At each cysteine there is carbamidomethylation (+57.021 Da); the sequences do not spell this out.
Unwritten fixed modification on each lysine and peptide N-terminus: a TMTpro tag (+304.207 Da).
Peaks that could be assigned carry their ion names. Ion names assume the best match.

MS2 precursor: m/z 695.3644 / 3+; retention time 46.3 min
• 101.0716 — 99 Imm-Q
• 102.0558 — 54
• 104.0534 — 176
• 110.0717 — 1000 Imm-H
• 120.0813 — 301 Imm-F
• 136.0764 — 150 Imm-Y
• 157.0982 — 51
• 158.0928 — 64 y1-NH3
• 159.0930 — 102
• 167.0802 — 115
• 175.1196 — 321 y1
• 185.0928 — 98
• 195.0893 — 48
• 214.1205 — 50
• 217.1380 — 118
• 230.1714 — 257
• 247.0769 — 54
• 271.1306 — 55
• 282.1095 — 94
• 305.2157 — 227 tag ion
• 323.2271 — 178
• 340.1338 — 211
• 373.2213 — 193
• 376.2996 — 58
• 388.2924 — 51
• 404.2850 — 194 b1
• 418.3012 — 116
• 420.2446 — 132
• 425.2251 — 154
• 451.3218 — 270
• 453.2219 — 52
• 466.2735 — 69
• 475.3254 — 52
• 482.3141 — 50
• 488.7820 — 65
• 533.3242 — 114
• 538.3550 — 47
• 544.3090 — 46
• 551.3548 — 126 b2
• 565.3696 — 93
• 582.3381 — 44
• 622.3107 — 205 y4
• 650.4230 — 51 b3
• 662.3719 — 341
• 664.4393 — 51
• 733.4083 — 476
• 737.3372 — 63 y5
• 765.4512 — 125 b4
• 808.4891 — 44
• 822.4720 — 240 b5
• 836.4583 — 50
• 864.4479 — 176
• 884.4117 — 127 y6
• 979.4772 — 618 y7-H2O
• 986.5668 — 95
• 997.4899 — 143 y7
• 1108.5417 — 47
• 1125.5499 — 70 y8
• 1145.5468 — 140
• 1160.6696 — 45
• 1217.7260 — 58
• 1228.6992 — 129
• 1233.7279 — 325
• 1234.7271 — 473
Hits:
#1 VFVDGHQLFDFYHR, 99%
Modified residues: only the fixed ones
Calculated monoisotopic mass: 2083.0600 Da
Mass error: +5.4 ppm
Cleavages seen: 11 of 13
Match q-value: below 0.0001
Source protein: Galectin-related protein (Lgalsl, Q8VED9)
Location: 137-150

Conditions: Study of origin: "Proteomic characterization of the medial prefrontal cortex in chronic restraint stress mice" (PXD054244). The sample comes from Mus musculus. Conditions of this sample: material: medial prefrontal cortex. Digested with trypsin. Measured on Orbitrap Fusion Lumos.